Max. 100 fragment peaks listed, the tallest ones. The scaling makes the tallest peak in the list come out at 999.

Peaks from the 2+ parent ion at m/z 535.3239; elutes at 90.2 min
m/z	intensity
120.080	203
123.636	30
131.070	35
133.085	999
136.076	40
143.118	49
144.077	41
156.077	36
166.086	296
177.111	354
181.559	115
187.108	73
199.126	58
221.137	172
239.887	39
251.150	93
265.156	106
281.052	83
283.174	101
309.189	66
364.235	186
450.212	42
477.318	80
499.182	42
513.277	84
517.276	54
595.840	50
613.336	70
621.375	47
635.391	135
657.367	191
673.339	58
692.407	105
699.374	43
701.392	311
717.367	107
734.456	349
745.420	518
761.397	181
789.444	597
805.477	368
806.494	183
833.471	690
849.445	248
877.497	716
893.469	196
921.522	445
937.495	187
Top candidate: IHIITGVAVF
Confidence in the match: 0.99
PTMs: none | Bonds covered: 7 of 9 | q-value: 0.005 | Protein: Sodium/potassium-transporting ATPase subunit alpha-1 (ATP1A1, P05023) | Residues: 292-301 | Taxon: Homo sapiens | Neutral mass: 1068.633 Da | Order not shown by the fragments: I1-H2, T5-G6
Peaks accounted for: 166.086 [y1] | 265.156 [y2] | 251.150 [b2] | 364.235 [b3] | 477.318 [b4] | 635.391 [b6] | 734.456 [b7] | 309.189 [b6-H2O^2] | 120.080 [Imm-F]

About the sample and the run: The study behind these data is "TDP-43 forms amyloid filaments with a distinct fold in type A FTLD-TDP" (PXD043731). Source organism: Homo sapiens. Protein cleavage by chymotrypsin. Instrument: Orbitrap Eclipse (fragmentation by HCD).